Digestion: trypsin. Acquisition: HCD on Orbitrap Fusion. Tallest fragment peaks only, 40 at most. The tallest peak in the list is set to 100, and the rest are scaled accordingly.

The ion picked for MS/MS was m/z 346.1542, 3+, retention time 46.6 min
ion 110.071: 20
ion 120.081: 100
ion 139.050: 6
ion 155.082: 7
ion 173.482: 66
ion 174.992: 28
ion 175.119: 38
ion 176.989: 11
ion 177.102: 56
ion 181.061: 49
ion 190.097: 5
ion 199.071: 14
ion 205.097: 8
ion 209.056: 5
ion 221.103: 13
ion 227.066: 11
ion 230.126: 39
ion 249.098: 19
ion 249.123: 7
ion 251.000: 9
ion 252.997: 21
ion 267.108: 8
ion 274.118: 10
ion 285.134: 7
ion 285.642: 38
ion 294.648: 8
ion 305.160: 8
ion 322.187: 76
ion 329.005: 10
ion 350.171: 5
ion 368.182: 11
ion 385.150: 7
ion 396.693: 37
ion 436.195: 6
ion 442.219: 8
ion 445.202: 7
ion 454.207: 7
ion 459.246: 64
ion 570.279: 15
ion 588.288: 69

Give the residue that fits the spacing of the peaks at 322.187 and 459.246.
The gap comes to 137.059. The residue that fits is histidine (H), residue mass 137.059.

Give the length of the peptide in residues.
8 amino acid residues.

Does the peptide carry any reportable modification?
The answer is no.

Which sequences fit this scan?
EDGFEHFR
ID confidence: firm, 99%

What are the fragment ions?
110.071 imm. H, 120.081 imm. F, 175.119 y1, 177.102 internal GF-CO, 205.097 internal GF, 227.066 b2-H2O, 230.126 y3++, 249.098 internal EH-H2O, 267.108 internal EH, 285.134 internal HF, 285.642 y4-H2O++, 294.648 y4++, 305.160 y2-NH3, 322.187 y2, 368.182 y5++, 396.693 y6++, 442.219 y3-NH3, 445.202 y7-H2O++, 454.207 y7++, 459.246 y3, 570.279 y4-H2O, 588.288 y4

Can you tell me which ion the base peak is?
That peak, m/z 120.081, is imm. F: the immonium ion of phenylalanine.